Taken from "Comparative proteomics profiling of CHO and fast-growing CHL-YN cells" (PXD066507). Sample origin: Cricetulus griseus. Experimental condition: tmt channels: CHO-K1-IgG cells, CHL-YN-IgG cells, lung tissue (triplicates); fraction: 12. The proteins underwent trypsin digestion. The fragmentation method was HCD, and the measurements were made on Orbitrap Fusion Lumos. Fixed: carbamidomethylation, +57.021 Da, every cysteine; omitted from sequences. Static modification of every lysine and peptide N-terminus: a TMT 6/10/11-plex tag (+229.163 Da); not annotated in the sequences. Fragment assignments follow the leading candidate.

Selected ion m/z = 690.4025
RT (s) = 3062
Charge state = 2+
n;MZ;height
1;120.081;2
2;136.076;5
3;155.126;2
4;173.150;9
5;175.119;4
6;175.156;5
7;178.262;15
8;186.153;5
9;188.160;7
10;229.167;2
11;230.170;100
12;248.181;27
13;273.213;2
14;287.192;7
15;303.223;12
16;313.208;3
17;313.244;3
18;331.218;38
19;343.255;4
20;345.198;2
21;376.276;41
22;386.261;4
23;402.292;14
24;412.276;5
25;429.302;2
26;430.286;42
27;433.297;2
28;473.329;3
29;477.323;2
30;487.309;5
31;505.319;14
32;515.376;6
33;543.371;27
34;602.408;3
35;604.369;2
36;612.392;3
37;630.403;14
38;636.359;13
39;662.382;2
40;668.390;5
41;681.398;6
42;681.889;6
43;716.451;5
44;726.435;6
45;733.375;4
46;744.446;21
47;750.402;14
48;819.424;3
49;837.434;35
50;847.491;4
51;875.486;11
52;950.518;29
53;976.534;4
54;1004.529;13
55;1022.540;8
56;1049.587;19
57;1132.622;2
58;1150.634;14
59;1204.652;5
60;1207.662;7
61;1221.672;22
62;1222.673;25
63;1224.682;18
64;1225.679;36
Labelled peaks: 376.276 (y1+ +K); 505.319 (y2+ +E); 636.359 (y3+ +M); 750.402 (y4+ +N); 837.434 (y5+ +S); 950.518 (y6+ +L); 1049.587 (y7+ +V); 331.218 (b1+ +T); 430.286 (b2+ +V); 543.371 (b3+ +L); 630.403 (b4+ +S); 744.446 (b5+ +N); 875.486 (b6+ +M); 1004.529 (b7+ +E); 487.309 (y2-H2O+); 733.375 (y4-NH3+); 819.424 (y5-H2O+); 412.276 (b2-H2O+); 612.392 (b4-H2O+); 726.435 (b5-H2O+); 303.223 (a1+); 402.292 (a2+); 515.376 (a3+); 602.408 (a4+); 716.451 (a5+); 847.491 (a6+); 976.534 (a7+); 681.398 (parent-H2O++); 681.889 (parent-NH3++); 230.170 (cleaved tag)
Proposed peptide: TVLSNMEK - 99%
Chemical formula: C54[13C]8H108N12[15N]2O18S
Theoretical neutral mass: 1378.7896 Da
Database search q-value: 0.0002
Order taken from the database: none